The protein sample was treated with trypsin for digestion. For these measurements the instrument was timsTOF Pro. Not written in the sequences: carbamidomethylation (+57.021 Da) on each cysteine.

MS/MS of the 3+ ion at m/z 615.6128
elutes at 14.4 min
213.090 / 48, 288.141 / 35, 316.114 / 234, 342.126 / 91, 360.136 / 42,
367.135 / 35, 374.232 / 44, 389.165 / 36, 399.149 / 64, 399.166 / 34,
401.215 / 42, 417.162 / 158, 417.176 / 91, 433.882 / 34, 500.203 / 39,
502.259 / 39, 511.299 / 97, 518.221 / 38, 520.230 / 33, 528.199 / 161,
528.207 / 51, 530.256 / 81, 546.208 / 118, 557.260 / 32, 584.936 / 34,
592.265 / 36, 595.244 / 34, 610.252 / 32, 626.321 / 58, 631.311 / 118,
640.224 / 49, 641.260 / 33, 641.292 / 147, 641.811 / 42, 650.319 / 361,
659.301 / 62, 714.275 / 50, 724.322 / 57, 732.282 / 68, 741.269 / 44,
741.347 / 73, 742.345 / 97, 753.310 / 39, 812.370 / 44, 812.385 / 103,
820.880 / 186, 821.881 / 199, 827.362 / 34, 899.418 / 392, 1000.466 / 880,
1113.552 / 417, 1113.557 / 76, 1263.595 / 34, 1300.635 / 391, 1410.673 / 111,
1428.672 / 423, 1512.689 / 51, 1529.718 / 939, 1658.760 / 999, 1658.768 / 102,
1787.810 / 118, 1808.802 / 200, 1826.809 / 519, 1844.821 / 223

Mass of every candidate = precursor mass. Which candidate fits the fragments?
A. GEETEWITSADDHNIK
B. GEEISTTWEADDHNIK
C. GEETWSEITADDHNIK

A
Series b and y, matched ions: 17 for A, 9 for B and 11 for C.

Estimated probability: 99%
Matched peaks: 374.232 is y3 +NIK | 511.299 is y4 +H | 626.321 is y5 +D | 741.347 is y6 +D | 812.385 is y7 +A | 899.418 is y8 +S | 1000.466 is y9 +T | 1113.552 is y10 +I | 650.319 is y11²⁺ +W | 1428.672 is y12 +E | 1529.718 is y13 +T | 1658.768 is y14 +E | 1787.810 is y15 +E | 316.114 is b3 +GEE | 417.162 is b4 +T | 546.208 is b5 +E | 732.282 is b6 +W | 724.322 is y6-NH3 | 641.811 is y11-NH3²⁺ | 1410.673 is y12-H2O | 1512.689 is y13-NH3 | 820.880 is y14-H2O²⁺ | 399.149 is b4-H2O | 528.199 is b5-H2O | 714.275 is b6-H2O | 827.362 is b7-H2O | 389.165 is a4 | 1844.821 is p | 342.126 is int EET-H2O | 360.136 is int EET | 367.135 is int DHN | 399.166 is int TEW-H2O | 401.215 is int WIT | 417.176 is int TEW | 530.256 is int TEWI